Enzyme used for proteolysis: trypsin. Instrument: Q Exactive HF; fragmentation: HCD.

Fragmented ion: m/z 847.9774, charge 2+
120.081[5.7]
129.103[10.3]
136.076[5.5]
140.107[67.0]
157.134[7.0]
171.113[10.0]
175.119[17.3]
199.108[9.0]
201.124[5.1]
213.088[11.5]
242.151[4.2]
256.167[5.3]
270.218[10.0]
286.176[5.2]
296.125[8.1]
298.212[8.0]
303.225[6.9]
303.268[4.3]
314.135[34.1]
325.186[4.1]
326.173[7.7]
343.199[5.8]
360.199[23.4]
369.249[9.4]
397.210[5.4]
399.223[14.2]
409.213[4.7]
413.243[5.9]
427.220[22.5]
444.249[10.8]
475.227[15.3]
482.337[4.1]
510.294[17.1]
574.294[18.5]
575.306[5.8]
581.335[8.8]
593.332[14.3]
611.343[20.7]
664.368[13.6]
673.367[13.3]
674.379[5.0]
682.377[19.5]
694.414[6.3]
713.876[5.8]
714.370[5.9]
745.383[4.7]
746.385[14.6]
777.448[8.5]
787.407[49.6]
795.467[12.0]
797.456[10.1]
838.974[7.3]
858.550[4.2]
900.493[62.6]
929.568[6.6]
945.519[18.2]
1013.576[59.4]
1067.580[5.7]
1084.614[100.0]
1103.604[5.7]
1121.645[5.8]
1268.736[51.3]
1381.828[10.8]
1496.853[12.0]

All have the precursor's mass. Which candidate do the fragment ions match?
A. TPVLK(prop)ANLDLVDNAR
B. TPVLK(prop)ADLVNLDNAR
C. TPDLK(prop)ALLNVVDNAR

Final answer: C, TPDLK(prop)ALLNVVDNAR.

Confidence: probable, 90%
Labelled peaks: 1084.614 y10, 900.493 y8, 1013.576 y9, 1268.736 y11, 787.407 y7, 314.135 b3, 360.199 y3, 427.220 b4, 611.343 b5, 682.377 b6, 574.294 y5, 175.119 y1, 510.294 int(PDLK(prop)), 475.227 y4, 593.332 b5-18, 399.223 a4, 664.368 b6-18, 673.367 y6, 795.467 b7, 1496.853 y13, 213.088 int(PD), 1381.828 y12, 797.456 y14^2, 270.218 int(LK(prop)-28), 171.113 a2, 369.249 int(LK(prop)A), 199.108 b2, 581.335 int(PDLK(prop)A), 777.448 b7-18, 296.125 b3-18, 298.212 int(LK(prop)), 326.173 int(PDL), 838.974 precursor-18^2, 694.414 int(PDLK(prop)AL), 413.243 int(DLK(prop)), 1121.645 b10, 1067.580 y10-17, 256.167 int(K(prop)A), 409.213 b4-18, 482.337 int(LK(prop)AL)